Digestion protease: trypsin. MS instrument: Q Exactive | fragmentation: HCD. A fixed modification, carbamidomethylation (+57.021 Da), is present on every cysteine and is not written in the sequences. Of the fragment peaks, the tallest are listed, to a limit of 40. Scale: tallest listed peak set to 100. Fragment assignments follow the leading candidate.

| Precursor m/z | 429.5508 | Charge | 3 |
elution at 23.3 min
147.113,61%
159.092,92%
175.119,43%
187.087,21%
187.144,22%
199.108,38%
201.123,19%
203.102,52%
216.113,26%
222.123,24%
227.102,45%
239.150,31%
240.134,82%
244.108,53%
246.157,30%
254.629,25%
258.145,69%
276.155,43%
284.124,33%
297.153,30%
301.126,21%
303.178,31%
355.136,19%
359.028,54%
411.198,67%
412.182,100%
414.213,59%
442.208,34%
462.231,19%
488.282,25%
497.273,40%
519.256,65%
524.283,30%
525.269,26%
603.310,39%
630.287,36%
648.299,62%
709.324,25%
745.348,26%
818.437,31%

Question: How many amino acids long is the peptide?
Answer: 11 amino acid residues.

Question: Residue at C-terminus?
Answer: K, lysine.

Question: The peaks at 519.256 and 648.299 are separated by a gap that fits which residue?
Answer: A residue mass of 129.043, that of glutamate (E), matches the observed gap of 129.043.

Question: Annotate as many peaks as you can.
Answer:
y1	147.113
y2	276.155
y3	462.231
y4	519.256
y5	648.299
y6	745.348
y2-H2O	258.145
y5-H2O	630.287
b2-H2O	239.150
b2-NH3	240.134
b3-NH3	297.153
b4-H2O	411.198
b4-NH3	412.182
b5-H2O	524.283
b5-NH3	525.269
PE-CO internal	199.108
GW-CO internal	216.113
PE internal	227.102
GW internal	244.108
PEG internal	284.124
immonium W	159.092

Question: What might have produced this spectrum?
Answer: QKGDLPEGWEK (99%)

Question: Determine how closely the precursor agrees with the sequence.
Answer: The error is +0.2 ppm relative to the theoretical m/z of 429.5507.

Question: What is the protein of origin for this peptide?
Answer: Transketolase (MMYC01_200365, A0A175WHS9), residues 334 to 344.